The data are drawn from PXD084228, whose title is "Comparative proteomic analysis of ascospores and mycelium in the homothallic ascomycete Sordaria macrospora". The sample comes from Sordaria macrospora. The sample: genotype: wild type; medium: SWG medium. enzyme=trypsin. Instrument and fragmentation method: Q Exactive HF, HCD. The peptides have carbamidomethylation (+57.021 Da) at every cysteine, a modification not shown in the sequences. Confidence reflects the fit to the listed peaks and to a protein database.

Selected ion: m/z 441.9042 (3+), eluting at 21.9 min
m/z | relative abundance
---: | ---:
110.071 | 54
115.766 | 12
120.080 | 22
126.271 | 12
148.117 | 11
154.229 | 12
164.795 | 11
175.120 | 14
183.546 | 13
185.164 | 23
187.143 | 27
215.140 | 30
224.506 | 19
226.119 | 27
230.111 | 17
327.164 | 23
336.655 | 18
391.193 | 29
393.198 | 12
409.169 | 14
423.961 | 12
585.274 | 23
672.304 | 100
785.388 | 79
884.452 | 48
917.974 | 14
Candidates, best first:
1. PQTLVISGHSER | 99%
Modifications: none; Formula: C56H94N18O19; Error: -2.6 ppm; Share of listed intensity explained: 74%; Backbone bonds with an ion: 8 of 11; Protein match: SHSP domain-containing protein (SMACR_09240, A0A8S8ZPG0); Neutral mass: 1322.691 Da; Termini: one end was not made by the enzyme; Residues whose order the peaks leave open: P1-Q2, G8-H9, S10-E11
Ion assignments: imm H 110.071, y1 175.120, internal TL-CO 187.143, internal TL 215.140, b2 226.119, internal QT 230.111, b3 327.164, y6++ 336.655, y3 391.193, y7++ 393.198, y5 585.274, y6 672.304, y7 785.388, y8 884.452